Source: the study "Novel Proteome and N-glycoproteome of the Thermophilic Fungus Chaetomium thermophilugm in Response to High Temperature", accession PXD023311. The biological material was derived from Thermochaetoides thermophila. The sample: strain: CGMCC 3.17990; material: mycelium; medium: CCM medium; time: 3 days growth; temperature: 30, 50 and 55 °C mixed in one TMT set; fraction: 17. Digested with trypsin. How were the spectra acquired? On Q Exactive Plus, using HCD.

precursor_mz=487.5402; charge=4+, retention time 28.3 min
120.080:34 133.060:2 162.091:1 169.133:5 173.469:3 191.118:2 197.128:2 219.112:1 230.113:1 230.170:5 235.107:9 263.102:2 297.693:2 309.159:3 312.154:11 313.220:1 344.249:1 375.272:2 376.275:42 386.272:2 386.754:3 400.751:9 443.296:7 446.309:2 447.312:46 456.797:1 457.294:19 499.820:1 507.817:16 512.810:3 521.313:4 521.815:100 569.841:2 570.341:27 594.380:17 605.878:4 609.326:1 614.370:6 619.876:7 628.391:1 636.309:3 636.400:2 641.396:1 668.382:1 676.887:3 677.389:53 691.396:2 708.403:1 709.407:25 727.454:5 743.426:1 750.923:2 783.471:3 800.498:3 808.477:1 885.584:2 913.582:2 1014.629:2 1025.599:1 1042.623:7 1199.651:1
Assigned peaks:
376.275 y1
447.312 y2
594.380 y3
297.693 y3^2+
709.407 y4
808.477 y5
386.272 b1
800.498 b5
400.751 b5^2+
913.582 b6
457.294 b6^2+
1042.623 b7
521.815 b7^2+
570.341 b8^2+
619.876 b9^2+
677.389 b10^2+
750.923 b11^2+
691.396 y4-18
636.400 b4-17
783.471 b5-17
1025.599 b7-17
512.810 b7-18^2+
668.382 b10-18^2+
885.584 a6
1014.629 a7
169.133 PV-28 internal
191.118 FA-28 internal
197.128 PV internal
219.112 FA internal
235.107 DF-28 internal
263.102 DF internal
312.154 PVD internal
120.080 Imm-F
230.170 cleaved tag
Putative IDs:
1) (tmt)-RPGLFLEPVDFAK(tmt) (prob. 0.99)
Modifications: a TMT 6/10/11-plex tag on the N-terminus and a TMT 6/10/11-plex tag on K13
Molecular formula: C87[13C]8H149N19[15N]2O22
Calculated monoisotopic mass: 1946.1395 Da
Matched intensity: 85%
Cleavages seen: 9 of 12
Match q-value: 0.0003
From protein: Pyruvate carboxylase (CTHT_0073000, G0SHQ5)
Protein's organism: Chaetomium thermophilum
Neutral mass: 1946.132 Da
Order not shown by the fragments: P2-F5